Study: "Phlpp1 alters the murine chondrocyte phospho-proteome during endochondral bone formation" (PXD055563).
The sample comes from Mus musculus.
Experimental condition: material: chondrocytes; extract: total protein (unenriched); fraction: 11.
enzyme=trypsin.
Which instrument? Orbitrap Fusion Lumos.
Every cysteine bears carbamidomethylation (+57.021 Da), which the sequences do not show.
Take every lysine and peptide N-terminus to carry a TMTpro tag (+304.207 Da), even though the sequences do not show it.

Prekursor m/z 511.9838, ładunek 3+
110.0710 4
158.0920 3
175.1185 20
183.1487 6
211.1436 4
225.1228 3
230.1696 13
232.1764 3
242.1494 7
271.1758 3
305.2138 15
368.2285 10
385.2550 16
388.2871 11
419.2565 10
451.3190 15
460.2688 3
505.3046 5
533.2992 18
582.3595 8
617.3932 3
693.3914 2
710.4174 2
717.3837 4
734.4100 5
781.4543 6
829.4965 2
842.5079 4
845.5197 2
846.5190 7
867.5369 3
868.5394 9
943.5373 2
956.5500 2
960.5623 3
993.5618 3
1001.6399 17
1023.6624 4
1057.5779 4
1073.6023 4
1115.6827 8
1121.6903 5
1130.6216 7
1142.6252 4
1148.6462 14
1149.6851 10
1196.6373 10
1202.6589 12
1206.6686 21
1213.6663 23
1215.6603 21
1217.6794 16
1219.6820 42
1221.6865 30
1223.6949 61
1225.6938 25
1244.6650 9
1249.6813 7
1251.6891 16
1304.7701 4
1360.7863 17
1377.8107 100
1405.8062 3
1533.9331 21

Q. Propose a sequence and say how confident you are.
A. NNPSKPLR
Reliability: 0.99
Close rivals: none found

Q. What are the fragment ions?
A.
175.12 → y1
385.26 → y3
1001.64 → y6
1115.68 → y7
419.26 → b1
533.30 → b2
717.38 → b4
1149.69 → b5
158.09 → y1-NH3
271.18 → y2-NH3
368.23 → y3-NH3
505.30 → a2
1121.69 → a5
1533.93 → precursor
305.21 → whole tag

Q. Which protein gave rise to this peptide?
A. WD repeat-containing protein 1 (Wdr1, O88342), residues 307 to 314.